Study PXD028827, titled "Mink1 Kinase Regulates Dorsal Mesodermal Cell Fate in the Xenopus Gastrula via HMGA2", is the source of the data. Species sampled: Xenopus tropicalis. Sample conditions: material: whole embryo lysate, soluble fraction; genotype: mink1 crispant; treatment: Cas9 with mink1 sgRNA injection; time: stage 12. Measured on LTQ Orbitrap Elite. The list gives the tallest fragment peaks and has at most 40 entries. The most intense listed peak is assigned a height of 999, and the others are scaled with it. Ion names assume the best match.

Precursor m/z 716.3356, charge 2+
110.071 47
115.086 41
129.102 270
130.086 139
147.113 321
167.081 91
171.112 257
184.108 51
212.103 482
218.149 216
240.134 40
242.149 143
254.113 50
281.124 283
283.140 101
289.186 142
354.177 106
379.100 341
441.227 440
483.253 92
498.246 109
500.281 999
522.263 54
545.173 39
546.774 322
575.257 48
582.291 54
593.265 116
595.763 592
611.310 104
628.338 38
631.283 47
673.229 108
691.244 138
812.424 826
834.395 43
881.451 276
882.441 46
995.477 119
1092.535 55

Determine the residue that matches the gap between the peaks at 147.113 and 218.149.
The gap comes to 71.036. The residue that fits is alanine (A), residue mass 71.037.

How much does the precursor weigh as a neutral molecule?
Evaluating 2 × (m/z − 1.00728) gives 1430.657 Da.

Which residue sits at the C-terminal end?
Lysine, K.

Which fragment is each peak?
[(147.113, "y1"), (218.149, "y2"), (289.186, "y3"), (500.281, "y5"), (628.338, "y6"), (812.424, "y8"), (595.763, "y11++"), (631.283, "y12++"), (171.112, "b2"), (242.149, "b3"), (129.102, "y1-H2O"), (130.086, "y1-NH3"), (483.253, "y5-NH3"), (611.310, "y6-NH3"), (881.451, "y9-H3PO4"), (441.227, "y9-H3PO4++"), (498.246, "y10-H3PO4++"), (1092.535, "y11-H3PO4"), (546.774, "y11-H3PO4++"), (582.291, "y12-H3PO4++"), (522.263, "b6-H3PO4"), (184.108, "internal PN-CO"), (212.103, "internal PN"), (283.140, "internal APN"), (354.177, "internal PNAA"), (379.100, "internal PNS[Phospho]"), (691.244, "internal PNS[Phospho]PSQ"), (882.441, "y9-H3PO4 13C")]

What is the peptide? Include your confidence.
- LGAPNS[Phospho]PSQPNAAK	0.99

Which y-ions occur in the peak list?
y1, y2, y3, y5, y6, y8, y11 and y12.

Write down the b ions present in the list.
b2 and b3.

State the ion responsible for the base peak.
The peak at m/z 500.281 is the ion y5, which here means the last 5 residues (PNAAK), charge 1+.

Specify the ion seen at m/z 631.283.
The peak at m/z 631.283 belongs to y12++, i.e. the last 12 residues (APNSPSQPNAAK), charge 2+.